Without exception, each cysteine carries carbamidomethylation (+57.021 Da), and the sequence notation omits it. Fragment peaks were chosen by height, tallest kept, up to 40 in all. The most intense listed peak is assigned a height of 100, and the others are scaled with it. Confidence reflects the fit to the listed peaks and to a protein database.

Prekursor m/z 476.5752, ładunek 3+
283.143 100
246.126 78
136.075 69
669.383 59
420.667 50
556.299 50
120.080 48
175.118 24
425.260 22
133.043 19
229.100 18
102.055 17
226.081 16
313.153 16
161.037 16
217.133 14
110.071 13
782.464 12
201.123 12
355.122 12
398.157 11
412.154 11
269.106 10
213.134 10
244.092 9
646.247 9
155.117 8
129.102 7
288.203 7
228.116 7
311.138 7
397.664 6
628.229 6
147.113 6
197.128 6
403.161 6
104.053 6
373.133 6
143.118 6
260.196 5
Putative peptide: CIENEILMHLR (99%)
Formula: C60H102N18O18S2
Theoretical neutral mass: 1426.7061 Da
Mass error: -1.6 ppm
Backbone bonds with an ion: 7 of 10
Precursor neutral mass: 1426.704 Da
Interpreted peaks:
175.118: y(1)
288.203: y(2)
425.260: y(3)
213.134: y(3)^2+
556.299: y(4)
669.383: y(5)
782.464: y(6)
403.161: b(3)
646.247: b(5)
133.043: a(1)
246.126: a(2)
355.122: internal-ENE-18
373.133: internal-ENE
102.055: immonium E
104.053: immonium M
110.071: immonium H

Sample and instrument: Proteins were subjected to digestion with trypsin. The peptides were measured on Q Exactive. The software merged each recognised isotope cluster into one peak at charge 1.